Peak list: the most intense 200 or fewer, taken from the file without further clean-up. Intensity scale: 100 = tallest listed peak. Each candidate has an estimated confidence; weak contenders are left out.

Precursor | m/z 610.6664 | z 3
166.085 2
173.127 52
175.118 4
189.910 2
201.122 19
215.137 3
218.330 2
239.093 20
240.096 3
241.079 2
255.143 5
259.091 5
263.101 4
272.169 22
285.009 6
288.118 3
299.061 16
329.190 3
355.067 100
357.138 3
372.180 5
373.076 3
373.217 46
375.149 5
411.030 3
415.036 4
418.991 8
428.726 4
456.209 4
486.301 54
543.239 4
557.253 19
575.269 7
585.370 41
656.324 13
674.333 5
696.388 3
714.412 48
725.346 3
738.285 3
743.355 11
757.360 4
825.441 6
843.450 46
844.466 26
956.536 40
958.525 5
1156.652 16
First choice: TVSSEAVSLLEEVITPR
How sure: near certain, 99%
Calculated monoisotopic mass: 1828.9782 Da
Error: -0.5 ppm
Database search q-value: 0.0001
Source protein: RNA cytidine acetyltransferase (NAT10, Q9H0A0)
Protein positions: 672-688
Taxon: Homo sapiens
Measured neutral mass: 1828.977 Da
Peak labels:
175.12 y1
272.17 y2
373.22 y3
486.30 y4
585.37 y5
714.41 y6
843.45 y7
956.54 y8
1156.65 y10
201.12 b2
575.27 b6
674.33 b7
255.14 y2-NH3
825.44 y7-H2O
557.25 b6-H2O
656.32 b7-H2O
743.36 b8-H2O
173.13 a2
215.14 internal-IT
241.08 internal-EE-H2O
259.09 internal-EE
288.12 internal-SEA
375.15 internal-SSEA

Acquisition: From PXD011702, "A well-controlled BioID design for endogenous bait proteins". The sample analysed here came from Homo sapiens. Sample details: strain: HCT116; material: cells; treatment: doxorubicin and biotin; dose: doxorubicin 1 µM; biotin 50 µM; time: 24 h; medium: McCoy's 5A with dialyzed FBS; extract: streptavidin enrichment of biotinylated proteins. The digest was prepared with trypsin. These spectra were measured on Q Exactive. Fragment m/z values are singly charged equivalents where a charge could be assigned, and as recorded otherwise.